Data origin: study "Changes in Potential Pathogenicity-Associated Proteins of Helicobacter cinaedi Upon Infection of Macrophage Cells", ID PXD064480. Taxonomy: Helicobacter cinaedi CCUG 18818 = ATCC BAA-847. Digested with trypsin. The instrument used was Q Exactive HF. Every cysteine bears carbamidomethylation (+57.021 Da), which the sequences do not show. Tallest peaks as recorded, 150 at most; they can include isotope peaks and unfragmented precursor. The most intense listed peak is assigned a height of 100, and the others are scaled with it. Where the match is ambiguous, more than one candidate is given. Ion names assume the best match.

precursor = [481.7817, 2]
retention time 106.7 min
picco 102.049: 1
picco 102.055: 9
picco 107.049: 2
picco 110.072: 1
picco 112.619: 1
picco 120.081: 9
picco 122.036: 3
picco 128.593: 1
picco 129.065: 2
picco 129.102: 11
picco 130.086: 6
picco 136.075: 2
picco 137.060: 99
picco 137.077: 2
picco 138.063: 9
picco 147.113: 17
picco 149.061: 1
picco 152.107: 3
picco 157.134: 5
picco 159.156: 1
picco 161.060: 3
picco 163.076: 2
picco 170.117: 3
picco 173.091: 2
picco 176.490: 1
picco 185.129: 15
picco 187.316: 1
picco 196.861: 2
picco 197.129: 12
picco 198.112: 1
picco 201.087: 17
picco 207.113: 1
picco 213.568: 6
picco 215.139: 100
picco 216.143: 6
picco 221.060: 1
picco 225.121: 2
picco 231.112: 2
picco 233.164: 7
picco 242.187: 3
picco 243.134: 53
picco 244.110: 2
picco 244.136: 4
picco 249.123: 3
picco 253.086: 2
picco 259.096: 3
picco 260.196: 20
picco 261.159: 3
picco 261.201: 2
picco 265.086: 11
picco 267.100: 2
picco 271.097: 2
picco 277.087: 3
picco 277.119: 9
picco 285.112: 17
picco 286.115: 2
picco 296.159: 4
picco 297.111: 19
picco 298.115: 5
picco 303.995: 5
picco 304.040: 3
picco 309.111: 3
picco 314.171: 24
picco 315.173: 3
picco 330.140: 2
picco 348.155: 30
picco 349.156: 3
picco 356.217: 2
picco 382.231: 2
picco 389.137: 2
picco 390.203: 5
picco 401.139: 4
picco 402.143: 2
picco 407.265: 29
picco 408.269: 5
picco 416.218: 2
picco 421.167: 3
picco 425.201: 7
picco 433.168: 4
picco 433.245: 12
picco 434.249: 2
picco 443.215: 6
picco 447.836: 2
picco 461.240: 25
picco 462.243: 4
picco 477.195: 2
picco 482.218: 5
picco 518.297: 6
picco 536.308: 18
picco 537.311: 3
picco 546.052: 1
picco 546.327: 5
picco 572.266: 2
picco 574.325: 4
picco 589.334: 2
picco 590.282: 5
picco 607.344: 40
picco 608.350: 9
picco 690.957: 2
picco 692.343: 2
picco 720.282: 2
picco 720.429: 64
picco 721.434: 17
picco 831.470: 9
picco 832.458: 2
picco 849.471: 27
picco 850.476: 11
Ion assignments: 147.113 (y1 +K); 260.196 (y2 +L); 407.265 (y3 +F); 536.308 (y4 +E); 607.344 (y5 +A); 720.429 (y6 +I); 849.471 (y7 +E); 243.134 (b2 +LE); 356.217 (b3 +I); 129.102 (y1-H2O); 130.086 (y1-NH3); 242.187 (y2-H2O); 518.297 (y4-H2O); 589.334 (y5-H2O); 225.121 (b2-H2O); 215.139 (a2); 157.134 (internal IA-CO); 173.091 (internal AE-CO); 185.129 (internal IA); 201.087 (internal AE); 233.164 (internal FL-CO); 249.123 (internal EF-CO); 261.159 (internal FL); 277.119 (internal EF); 296.159 (internal EIA-H2O); 314.171 (internal EIA); 348.155 (internal AEF); 390.203 (internal EFL); 443.215 (internal EIAE); 461.240 (internal IAEF); 102.055 (E immonium); 120.081 (F immonium); 216.143 (a2 isotope); 244.136 (b2 isotope); 261.201 (y2 isotope); 315.173 (internal EIA isotope); 349.156 (internal AEF isotope); 408.269 (y3 isotope); 462.243 (internal IAEF isotope); 537.311 (y4 isotope); 608.350 (y5 isotope); 721.434 (y6 isotope); 850.476 (y7 isotope)
Candidate: LEIAEFLK (firm)
Calculated mass: 961.5484 Da
Intensity explained: 66%
Bond coverage: 7 of 7